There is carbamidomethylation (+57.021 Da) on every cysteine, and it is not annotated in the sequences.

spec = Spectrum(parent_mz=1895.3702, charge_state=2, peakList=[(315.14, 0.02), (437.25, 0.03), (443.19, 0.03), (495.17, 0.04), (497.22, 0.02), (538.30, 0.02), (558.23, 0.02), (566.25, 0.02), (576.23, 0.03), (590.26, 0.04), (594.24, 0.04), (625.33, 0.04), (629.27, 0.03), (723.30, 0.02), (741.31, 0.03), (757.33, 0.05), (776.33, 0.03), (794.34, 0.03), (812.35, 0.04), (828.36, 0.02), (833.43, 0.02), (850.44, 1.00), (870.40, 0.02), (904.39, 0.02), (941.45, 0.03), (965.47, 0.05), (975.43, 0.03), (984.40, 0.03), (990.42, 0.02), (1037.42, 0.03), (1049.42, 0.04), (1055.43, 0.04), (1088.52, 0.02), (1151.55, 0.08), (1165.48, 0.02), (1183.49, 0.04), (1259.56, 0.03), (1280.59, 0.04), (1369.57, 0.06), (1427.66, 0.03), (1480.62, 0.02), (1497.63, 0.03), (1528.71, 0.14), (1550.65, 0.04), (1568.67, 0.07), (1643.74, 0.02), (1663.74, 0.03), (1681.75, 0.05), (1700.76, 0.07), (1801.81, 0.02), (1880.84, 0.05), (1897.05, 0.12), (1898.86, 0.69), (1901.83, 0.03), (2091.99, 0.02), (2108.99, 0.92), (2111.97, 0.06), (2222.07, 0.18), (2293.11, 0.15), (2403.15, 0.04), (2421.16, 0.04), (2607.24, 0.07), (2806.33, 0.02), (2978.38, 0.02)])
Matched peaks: 850.44 -> y7, 2108.99 -> y18, 1898.86 -> y16, 2222.07 -> y19, 2293.11 -> y20, 1528.71 -> y12, 1151.55 -> y9, 1568.67 -> b14, 2607.24 -> y22, 1700.76 -> y14, 1369.57 -> b12, 1880.84 -> y16-H2O, 965.47 -> y8, 1681.75 -> b15, 1550.65 -> b14-H2O, 1183.49 -> b11, 594.24 -> b5, 1055.43 -> b10, 1280.59 -> y10, 812.35 -> b7, 2403.15 -> y21-H2O, 625.33 -> y5, 495.17 -> b4, 2421.16 -> y21, 741.31 -> b6, 576.23 -> b5-H2O, 794.34 -> b7-H2O, 1427.66 -> y11, 1037.42 -> b10-H2O, 437.25 -> y3, 984.40 -> b9, 1663.74 -> b15-H2O, 1497.63 -> b13, 2806.33 -> y24, 566.25 -> a5, 723.30 -> b6-H2O, 1165.48 -> b11-H2O, 538.30 -> y4, 833.43 -> y7-NH3, 1643.74 -> y13, 1801.81 -> y15, 2978.38 -> y26
Potential peptides:
1. SYEDVFAGDAQWQALPIPTGDTFEWDPQSTYVR (confidence 0.99)
Molecular formula: C173H241N41O56; Theoretical neutral mass: 3788.7271 Da; Source protein: Aconitate hydratase (acnA, A0ABY3YWV9); Location: 622-654; Species: Streptomyces rimosus; Observed mass: 3788.726 Da

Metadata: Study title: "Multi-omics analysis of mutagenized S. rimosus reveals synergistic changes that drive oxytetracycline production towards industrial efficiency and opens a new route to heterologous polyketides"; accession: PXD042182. Organism of origin: Streptomyces rimosus subsp. rimosus. Recorded for this sample: material: cells. The protease here was trypsin. Instrument: Q Exactive HF. Note that fragments of known charge are reported as if singly charged.